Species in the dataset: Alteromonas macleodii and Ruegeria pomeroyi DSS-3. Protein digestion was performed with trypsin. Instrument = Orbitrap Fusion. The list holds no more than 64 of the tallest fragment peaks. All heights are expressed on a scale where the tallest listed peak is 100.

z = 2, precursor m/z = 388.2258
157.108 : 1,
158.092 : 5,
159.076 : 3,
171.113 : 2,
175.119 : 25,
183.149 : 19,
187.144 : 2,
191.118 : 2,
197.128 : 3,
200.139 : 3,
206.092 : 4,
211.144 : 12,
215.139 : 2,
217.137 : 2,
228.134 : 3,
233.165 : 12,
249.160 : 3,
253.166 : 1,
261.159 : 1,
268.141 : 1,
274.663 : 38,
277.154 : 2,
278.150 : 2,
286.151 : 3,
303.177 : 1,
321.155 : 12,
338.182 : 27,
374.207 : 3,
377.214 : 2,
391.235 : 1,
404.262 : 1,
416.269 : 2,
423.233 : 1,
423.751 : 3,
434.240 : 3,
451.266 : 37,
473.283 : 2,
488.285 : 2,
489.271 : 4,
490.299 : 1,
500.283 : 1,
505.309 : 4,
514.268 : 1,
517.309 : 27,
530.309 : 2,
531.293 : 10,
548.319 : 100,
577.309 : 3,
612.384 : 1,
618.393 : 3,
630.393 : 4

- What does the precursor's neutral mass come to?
  774.437 Da, where the mass equals 2 times (m/z − 1.00728).

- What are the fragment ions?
  y1-H2O = 157.108; y1-NH3 = 158.092; internal GI = 171.113; y1 = 175.119; internal IP-CO = 183.149; a3 = 200.139; internal IP = 211.144; b3 = 228.134; internal LY-CO = 249.160; y4++ = 274.663; internal LY = 277.154; y2-NH3 = 321.155; y2 = 338.182; internal PLY = 374.207; y3-NH3 = 434.240; y3 = 451.266; y4-H2O = 530.309; y4-NH3 = 531.293; y4 = 548.319

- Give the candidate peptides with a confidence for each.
  GGIPLYR
Confidence in the match: firm, 99%

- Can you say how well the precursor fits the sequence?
  The theoretical value, m/z 388.2267, yields a relative error of -2.3 ppm.